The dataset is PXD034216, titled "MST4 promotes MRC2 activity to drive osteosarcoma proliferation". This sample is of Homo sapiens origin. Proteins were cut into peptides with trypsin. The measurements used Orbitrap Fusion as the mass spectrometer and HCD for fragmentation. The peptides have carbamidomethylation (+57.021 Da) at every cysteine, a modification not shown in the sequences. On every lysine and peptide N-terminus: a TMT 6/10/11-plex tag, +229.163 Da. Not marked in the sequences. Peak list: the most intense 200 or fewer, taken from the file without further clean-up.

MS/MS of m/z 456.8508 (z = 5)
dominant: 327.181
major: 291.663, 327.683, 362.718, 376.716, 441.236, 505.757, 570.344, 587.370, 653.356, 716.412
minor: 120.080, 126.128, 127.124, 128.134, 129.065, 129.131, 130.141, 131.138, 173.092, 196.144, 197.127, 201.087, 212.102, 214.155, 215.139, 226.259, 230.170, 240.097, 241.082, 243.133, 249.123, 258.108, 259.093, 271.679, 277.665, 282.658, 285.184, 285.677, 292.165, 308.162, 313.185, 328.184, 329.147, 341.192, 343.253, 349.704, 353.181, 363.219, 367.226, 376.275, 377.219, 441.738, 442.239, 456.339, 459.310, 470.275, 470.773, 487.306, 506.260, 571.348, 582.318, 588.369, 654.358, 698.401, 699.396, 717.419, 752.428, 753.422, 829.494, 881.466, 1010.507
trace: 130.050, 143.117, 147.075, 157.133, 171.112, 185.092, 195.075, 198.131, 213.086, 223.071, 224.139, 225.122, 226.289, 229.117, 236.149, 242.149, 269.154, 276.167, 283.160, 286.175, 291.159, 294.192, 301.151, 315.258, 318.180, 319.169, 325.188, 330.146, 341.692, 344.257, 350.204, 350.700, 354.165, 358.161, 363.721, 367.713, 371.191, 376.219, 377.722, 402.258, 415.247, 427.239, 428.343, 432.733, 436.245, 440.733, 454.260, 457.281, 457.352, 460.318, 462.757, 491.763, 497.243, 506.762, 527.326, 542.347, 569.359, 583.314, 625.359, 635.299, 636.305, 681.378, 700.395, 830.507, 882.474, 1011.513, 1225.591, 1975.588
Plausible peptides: {"HSQAVEELAEQLEQT[Dehydrated]K": "90%"}
Monoisotopic mass: 2279.2163 Da
Precursor error: +0.6 ppm
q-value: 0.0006
Species: Homo sapiens
Order taken from the database: L8-Q11
Fragment annotation: 376.28 = y1+, 459.31 = y2+, 587.37 = y3+, 294.19 = y3++, 716.41 = y4+, 829.49 = y5+, 415.25 = y5++, 367.23 = b1+, 454.26 = b2+, 582.32 = b3+, 291.66 = b3++, 653.36 = b4+, 327.18 = b4++, 752.43 = b5+, 376.72 = b5++, 881.47 = b6+, 441.24 = b6++, 1010.51 = b7+, 505.76 = b7++, 569.36 = y3-H2O+, 570.34 = y3-NH3+, 285.18 = y3-H2O++, 285.68 = y3-NH3++, 698.40 = y4-H2O+, 349.70 = y4-H2O++, 470.28 = y6-H2O++, 436.25 = b2-H2O+, 282.66 = b3-H2O++, 318.18 = b4-H2O++, 367.71 = b5-H2O++, 497.24 = b7-NH3++, 625.36 = a4+, 143.12 = internal AV-CO, 171.11 = internal AV, 173.09 = internal AE-CO, 201.09 = internal AE, 212.10 = internal QT[Dehydrated], 214.16 = internal QL-CO, 215.14 = internal EL-CO, 225.12 = internal EL-H2O, 229.12 = internal VE, 240.10 = internal EQ-H2O, 241.08 = internal EE-H2O, 242.15 = internal QL, 243.13 = internal EL, 258.11 = internal EQ, 259.09 = internal EE, 329.15 = internal AEQ, 353.18 = internal EQL-H2O, 358.16 = internal VEE, 371.19 = internal EQL, 230.17 = intact tag, 126.13 = reporter, 127.12 = reporter, 128.13 = reporter, 129.13 = reporter, 130.14 = reporter, 131.14 = reporter, 283.16 = b3-H2O++ isotope, 292.17 = b3++ isotope, 327.68 = b4++ isotope, 328.18 = b4++ 2nd isotope, 350.20 = y4-H2O++ isotope, 377.22 = b5++ isotope, 377.72 = b5++ 2nd isotope, 441.74 = b6++ isotope, 442.24 = b6++ 2nd isotope, 460.32 = y2+ isotope, 470.77 = y6-H2O++ isotope, 506.26 = b7++ isotope, 506.76 = b7++ 2nd isotope, 571.35 = y3-NH3+ isotope, 588.37 = y3+ isotope, 654.36 = b4+ isotope, 717.42 = y4+ isotope, 882.47 = b6+ isotope, 1011.51 = b7+ isotope